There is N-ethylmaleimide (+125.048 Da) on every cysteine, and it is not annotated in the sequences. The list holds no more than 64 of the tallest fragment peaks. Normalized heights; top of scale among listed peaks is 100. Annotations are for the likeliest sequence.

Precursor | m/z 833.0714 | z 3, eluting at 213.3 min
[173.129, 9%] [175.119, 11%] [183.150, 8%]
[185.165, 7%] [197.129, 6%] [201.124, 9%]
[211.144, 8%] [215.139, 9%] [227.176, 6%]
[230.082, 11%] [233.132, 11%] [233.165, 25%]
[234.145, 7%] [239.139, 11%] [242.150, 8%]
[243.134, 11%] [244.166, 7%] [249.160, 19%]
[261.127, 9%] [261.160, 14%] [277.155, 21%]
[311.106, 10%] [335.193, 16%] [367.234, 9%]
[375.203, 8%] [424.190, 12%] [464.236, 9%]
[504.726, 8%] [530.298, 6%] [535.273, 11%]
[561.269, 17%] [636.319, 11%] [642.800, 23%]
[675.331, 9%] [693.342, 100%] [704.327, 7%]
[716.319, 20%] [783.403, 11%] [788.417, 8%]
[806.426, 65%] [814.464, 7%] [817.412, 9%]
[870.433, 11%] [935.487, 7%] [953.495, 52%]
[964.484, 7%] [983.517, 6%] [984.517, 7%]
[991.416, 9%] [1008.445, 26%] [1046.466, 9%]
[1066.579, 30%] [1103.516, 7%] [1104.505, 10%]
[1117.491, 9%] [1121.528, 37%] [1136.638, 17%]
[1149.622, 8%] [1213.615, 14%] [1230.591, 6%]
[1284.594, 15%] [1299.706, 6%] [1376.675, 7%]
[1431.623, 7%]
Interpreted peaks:
LL internal 227.176
M[Oxidation]L-28 internal 233.132
LF-28 internal 233.165
y2 234.145
QL internal 242.150
a2 249.160
M[Oxidation]L internal 261.127
LF internal 261.160
b2 277.155
YM[Oxidation] internal 311.106
y3 335.193
LYM[Oxidation] internal 424.190
y4 464.236
y5 535.273
y6 636.319
y7-18 675.331
y7 693.342
y8-18 788.417
y8 806.426
y9-18 935.487
y9 953.495
b9-17 991.416
b9 1008.445
y10 1066.579
b10-18 1103.516
b10-17 1104.505
b10 1121.528
y11-64 1149.622
y11 1213.615
b11 1284.594
y12 1376.675
b12 1431.623
First choice: YLLGNM[Oxidation]DGQLYM[Oxidation]LFLGTAETSK, very high, 99%
Modified residues: oxidation on M6 and oxidation on M12
Molecular formula: C111H173N25O36S2
Error: +0.3 ppm
Matched intensity: 66%
Backbone bonds with an ion: 13 of 21
Measured neutral mass: 2496.192 Da

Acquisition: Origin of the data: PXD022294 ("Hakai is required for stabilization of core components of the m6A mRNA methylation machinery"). The sample comes from Drosophila melanogaster. Proteolysis was carried out with trypsin. Acquired on Q Exactive Plus with HCD.